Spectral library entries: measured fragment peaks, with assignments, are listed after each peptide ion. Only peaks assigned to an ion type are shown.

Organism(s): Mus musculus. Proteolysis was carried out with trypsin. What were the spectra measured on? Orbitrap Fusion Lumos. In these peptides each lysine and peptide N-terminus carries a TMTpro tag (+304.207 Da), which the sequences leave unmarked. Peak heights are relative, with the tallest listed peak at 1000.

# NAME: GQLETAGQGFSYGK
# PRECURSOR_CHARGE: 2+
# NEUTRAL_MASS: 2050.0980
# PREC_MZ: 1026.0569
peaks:
305.2150/280 [whole tag]
362.2365/398 [b1]
451.3215/349 [y1]
462.3013/244 [a2]
490.2961/898 [b2]
508.3428/945 [y2]
575.3856/206 [a3]
603.3800/606 [b3]
671.4072/443 [y3]
704.4274/198 [a4]
732.4232/1000 [b4]
758.4395/653 [y4]
805.4749/125 [a5]
815.4610/117 [b5-H2O]
833.4705/621 [b5]
876.5122/110 [a6]
886.4962/161 [b6-H2O]
904.5087/598 [b6]
961.5286/385 [b7]
1061.5908/113 [a8]
1073.5596/115 [y7-NH3]
1089.5868/476 [b8]
1146.6089/331 [b9]
1147.6097/682 [y8]
1218.6481/352 [y9]
1265.6848/130 [a10]
1293.6796/230 [b10]
1319.6934/346 [y10]
1380.7092/165 [b11]
1448.7401/133 [y11]
1525.7678/115 [b12-H2O]
1561.8186/107 [y12]
Estimated probability: 0.99

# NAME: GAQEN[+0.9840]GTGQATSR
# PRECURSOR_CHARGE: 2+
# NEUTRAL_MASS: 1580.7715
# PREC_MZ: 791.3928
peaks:
175.1178/147 [y1]
362.2340/105 [b1]
561.3293/81 [b3]
777.3807/1000 [y8]
805.3973/351 [b5]
892.4078/118 [y9]
963.4595/61 [b7]
1021.4481/77 [y10]
1149.5176/72 [y11]
Estimated probability: 0.99

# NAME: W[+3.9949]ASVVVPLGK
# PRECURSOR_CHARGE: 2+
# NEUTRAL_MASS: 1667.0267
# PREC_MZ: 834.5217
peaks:
305.2135/152 [whole tag]
357.2137/27 [int. ASVV]
451.3183/173 [y1]
495.2872/259 [b1]
508.3401/214 [y2]
538.3301/27 [a2]
566.3237/148 [b2]
621.4234/46 [y3]
625.3568/30 [a3]
653.3558/230 [b3]
700.4641/32 [y4-H2O]
718.4766/1000 [y4]
724.4286/105 [a4]
734.4130/79 [b4-H2O]
752.4243/362 [b4]
817.5437/158 [y5]
823.4971/52 [a5]
851.4916/593 [b5]
916.6108/77 [y6]
922.5608/39 [a6]
950.5594/397 [b6]
1015.6763/56 [y7]
1102.7115/53 [y8]
1173.7501/32 [y9]
Estimated probability: 0.90

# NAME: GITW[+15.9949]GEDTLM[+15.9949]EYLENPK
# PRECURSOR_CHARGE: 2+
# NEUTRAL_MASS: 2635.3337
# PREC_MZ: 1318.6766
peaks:
305.2134/73 [whole tag]
362.2353/172 [b1]
447.3235/92 [a2]
451.3185/119 [y1]
475.3186/252 [b2]
548.3719/1000 [y2]
576.3672/257 [b3]
662.4149/193 [y3]
778.4395/120 [b4]
791.4605/98 [y4]
904.5372/104 [y5]
964.5064/89 [b6]
1067.6078/82 [y6]
1079.5317/163 [b7]
1293.6567/121 [b9]
1376.6954/96 [b10-CH4SO]
1505.7490/73 [b11-CH4SO]
1569.7336/103 [b11]
Estimated probability: 0.90

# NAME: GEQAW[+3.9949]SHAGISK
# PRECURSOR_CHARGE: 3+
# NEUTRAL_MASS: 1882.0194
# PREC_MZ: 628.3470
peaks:
110.0714/557 [imm H]
197.1033/85 [int. SH-CO]
209.1033/121 [int. HA]
225.0983/88 [int. SH]
305.2147/167 [whole tag]
451.3203/271 [y1]
491.2788/201 [b2]
538.3522/842 [y2]
619.3369/456 [b3]
651.4357/176 [y3]
690.3741/311 [b4]
708.4570/1000 [y4]
779.4934/765 [y5]
880.4465/347 [b5]
916.5536/249 [y6]
939.4853/114 [a6]
949.4673/265 [b6-H2O]
967.4780/510 [b6]
1003.5844/109 [y7]
1076.5441/449 [a7]
1086.5303/182 [b7-H2O]
1104.5409/210 [b7]
1214.5873/80 [b9-H2O]
1232.5983/396 [b9]
1345.6853/80 [b10]
Estimated probability: 0.90

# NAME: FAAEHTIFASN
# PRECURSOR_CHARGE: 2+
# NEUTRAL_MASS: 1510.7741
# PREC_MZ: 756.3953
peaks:
110.0711/332 [imm H]
120.0806/29 [imm F]
187.1438/32 [int. TI-CO]
203.0659/26 [y2-NH3]
215.1386/32 [int. TI]
219.1124/29 [int. FA]
220.0923/68 [y2]
239.1136/59 [int. HT]
261.1594/28 [int. IF]
267.1082/27 [int. EH]
305.2139/50 [whole tag]
362.2065/24 [int. TIF]
452.2823/61 [b1]
594.3568/189 [b3]
695.4048/68 [a4]
723.3994/785 [b4]
832.4634/130 [a5]
860.4583/774 [b5]
933.5118/197 [a6]
943.4947/1000 [b6-H2O]
961.5058/861 [b6]
1056.5795/201 [b7-H2O]
1074.5887/125 [b7]
1193.6650/37 [a8]
1203.6497/28 [b8-H2O]
1221.6584/94 [b8]
1292.6963/24 [b9]
Estimated probability: 0.99